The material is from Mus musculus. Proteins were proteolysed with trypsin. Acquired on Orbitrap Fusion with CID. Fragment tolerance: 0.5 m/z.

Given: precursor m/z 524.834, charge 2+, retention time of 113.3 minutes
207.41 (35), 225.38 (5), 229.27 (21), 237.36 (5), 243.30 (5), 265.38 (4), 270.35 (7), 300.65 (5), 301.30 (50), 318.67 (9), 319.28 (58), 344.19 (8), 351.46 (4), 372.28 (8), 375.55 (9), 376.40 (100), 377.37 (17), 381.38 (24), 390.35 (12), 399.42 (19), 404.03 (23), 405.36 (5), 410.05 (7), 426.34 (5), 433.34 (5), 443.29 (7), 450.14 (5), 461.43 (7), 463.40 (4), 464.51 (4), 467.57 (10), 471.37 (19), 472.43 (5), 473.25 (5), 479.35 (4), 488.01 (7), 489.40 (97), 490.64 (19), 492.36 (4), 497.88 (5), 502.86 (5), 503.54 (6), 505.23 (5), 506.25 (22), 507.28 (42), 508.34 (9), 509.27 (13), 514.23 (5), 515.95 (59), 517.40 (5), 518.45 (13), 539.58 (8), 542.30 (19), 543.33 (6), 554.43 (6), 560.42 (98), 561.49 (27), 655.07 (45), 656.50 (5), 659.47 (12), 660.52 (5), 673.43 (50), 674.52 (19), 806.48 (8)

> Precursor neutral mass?
1047.653 Da, the result of (m/z minus 1.00728) times 2.

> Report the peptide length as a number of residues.
Number of residues: 7.

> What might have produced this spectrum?
EIFVAIK(+229.16)
How sure: 0.90
Alternative assignments: none found

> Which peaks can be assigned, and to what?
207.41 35 ?
225.38 5 ?
229.27 21 ?
237.36 5 ?
243.30 5 b2
265.38 4 ?
270.35 7 ?
300.65 5 ?
301.30 50 ?
318.67 9 ?
319.28 58 ?
344.19 8 ?
351.46 4 ?
372.28 8 b3-18
375.55 9 ?
376.40 100 y1
377.37 17 y1+i
381.38 24 ?
390.35 12 b3
399.42 19 ?
404.03 23 y5^2
405.36 5 ?
410.05 7 ?
426.34 5 ?
433.34 5 ?
443.29 7 ?
450.14 5 ?
461.43 7 ?
463.40 4 ?
464.51 4 ?
467.57 10 ?
471.37 19 b4-18 or y2-18
472.43 5 ?
473.25 5 ?
479.35 4 ?
488.01 7 ?
489.40 97 y2 or b4
490.64 19 ?
492.36 4 ?
497.88 5 ?
502.86 5 ?
503.54 6 ?
505.23 5 ?
506.25 22 ?
507.28 42 ?
508.34 9 ?
509.27 13 ?
514.23 5 ?
515.95 59 parent-18^2
517.40 5 ?
518.45 13 ?
539.58 8 ?
542.30 19 ?
543.33 6 ?
554.43 6 ?
560.42 98 y3 or b5
561.49 27 ?
655.07 45 ?
656.50 5 ?
659.47 12 y4
660.52 5 y4+i
673.43 50 b6
674.52 19 b6+i
806.48 8 y5

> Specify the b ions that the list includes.
b2, b3 and b6.